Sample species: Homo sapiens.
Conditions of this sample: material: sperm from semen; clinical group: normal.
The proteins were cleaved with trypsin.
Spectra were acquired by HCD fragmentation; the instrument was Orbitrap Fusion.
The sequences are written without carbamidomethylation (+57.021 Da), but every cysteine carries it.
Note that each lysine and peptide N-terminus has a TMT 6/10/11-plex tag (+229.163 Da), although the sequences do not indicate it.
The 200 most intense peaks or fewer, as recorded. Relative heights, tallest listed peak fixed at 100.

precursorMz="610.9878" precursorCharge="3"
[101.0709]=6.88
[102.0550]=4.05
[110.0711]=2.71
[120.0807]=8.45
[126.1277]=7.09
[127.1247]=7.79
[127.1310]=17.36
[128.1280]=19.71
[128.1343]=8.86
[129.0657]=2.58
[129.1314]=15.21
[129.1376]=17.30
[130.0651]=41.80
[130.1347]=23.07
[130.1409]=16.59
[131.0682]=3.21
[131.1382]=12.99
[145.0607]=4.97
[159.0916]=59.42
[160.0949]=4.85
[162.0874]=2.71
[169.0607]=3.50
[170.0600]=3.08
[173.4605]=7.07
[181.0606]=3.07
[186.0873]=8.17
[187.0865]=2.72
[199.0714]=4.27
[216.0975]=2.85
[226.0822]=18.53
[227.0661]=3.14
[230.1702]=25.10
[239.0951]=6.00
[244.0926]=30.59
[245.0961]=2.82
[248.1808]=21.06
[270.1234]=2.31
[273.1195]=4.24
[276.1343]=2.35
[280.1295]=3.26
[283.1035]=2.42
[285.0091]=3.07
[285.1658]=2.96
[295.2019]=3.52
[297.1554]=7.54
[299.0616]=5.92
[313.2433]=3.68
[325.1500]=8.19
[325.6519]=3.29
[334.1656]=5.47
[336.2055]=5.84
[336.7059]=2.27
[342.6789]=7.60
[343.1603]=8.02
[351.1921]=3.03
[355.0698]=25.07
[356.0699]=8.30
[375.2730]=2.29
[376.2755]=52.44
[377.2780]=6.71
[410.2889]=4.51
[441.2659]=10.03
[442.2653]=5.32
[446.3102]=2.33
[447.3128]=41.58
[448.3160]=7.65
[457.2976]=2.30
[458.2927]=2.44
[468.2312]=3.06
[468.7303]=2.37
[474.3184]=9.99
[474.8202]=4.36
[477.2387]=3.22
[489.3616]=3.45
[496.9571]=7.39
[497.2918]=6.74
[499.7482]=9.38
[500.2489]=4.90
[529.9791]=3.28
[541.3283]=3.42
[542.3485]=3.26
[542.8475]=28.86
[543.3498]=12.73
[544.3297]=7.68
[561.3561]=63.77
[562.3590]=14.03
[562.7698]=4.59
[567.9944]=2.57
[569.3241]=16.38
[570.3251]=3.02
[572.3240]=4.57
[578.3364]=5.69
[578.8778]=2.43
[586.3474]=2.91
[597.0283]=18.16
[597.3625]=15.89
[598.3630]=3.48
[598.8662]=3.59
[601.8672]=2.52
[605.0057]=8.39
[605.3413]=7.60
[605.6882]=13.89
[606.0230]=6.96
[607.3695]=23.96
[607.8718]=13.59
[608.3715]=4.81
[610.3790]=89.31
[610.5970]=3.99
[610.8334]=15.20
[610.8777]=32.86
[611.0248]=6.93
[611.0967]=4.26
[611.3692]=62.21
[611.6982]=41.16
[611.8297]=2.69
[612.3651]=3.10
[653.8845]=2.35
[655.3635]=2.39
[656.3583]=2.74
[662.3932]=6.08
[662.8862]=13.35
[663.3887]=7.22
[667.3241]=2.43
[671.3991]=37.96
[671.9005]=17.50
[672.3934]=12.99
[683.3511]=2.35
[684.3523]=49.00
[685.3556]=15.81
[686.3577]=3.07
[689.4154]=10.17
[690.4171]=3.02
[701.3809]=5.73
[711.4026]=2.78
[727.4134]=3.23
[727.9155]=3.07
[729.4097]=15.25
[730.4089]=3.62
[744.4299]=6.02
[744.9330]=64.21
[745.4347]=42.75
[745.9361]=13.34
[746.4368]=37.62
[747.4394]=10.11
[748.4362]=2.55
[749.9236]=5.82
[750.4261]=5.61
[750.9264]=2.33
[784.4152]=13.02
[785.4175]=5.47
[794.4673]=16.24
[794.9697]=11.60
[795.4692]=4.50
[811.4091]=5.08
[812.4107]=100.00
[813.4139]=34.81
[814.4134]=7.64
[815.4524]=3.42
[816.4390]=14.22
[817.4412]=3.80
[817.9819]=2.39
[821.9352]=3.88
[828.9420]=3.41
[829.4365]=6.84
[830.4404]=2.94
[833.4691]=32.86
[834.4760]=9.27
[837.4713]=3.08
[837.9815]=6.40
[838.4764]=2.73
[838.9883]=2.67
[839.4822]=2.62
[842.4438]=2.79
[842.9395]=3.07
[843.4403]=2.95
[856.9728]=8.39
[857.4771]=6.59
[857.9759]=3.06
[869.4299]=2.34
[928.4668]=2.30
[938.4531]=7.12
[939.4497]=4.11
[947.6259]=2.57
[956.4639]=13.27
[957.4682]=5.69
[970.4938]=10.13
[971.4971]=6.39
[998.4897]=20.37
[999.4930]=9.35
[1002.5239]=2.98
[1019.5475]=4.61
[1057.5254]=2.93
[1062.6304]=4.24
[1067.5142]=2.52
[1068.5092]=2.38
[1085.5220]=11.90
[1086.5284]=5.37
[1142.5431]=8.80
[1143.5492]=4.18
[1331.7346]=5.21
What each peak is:
ion	m/z
y1	376.2755
y2	447.3128
y3	561.3561
y4	689.4154
y6	833.4691
y7	1019.5475
b2	441.2659
b3	569.3241
b4	684.3523
b5	812.4107
b6	998.4897
b7	1085.5220
b8	1142.5431
y3-NH3	544.3297
y4-H2O	671.3991
y4-NH3	672.3934
y5-NH3	729.4097
y6-H2O	815.4524
y6-NH3	816.4390
y7-NH3	1002.5239
b4-NH3	667.3241
b7-H2O	1067.5142
a3	541.3283
a4	656.3583
a5	784.4152
a6	970.4938
a7	1057.5254
internal SG	145.0607
internal GQ	186.0873
internal QD-CO	216.0975
internal QD	244.0926
internal SGQ	273.1195
imm Q	101.0709
imm W	159.0916
intact tag	230.1702
tag reporter	126.1277
tag reporter	127.1247
tag reporter	127.1310
tag reporter	128.1280
tag reporter	128.1343
tag reporter	129.1314
tag reporter	129.1376
tag reporter	130.1347
tag reporter	130.1409
tag reporter	131.1382
imm W 13C	160.0949
internal QD 13C	245.0961
y1 13C	377.2780
b2 13C	442.2653
y2 13C	448.3160
y3 13C	562.3590
b3 13C	570.3251
b4 13C	685.3556
b4 13C2	686.3577
y4 13C	690.4171
y5-NH3 13C	730.4089
a5 13C	785.4175
b5 13C	813.4139
b5 13C2	814.4134
y6-NH3 13C	817.4412
y6 13C	834.4760
a6 13C	971.4971
b6 13C	999.4930
b7-H2O 13C	1068.5092
b7 13C	1086.5284
b8 13C	1143.5492
Shortlist:
* PNQDQWSGQNAK | secure
Theoretical neutral mass: 1829.9426 Da | Backbone bonds with an ion: 10 of 11 | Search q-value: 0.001 | Protein: Semenogelin-2 (SEMG2, Q02383) | Location: 513-524 | Specificity: one end was not made by the enzyme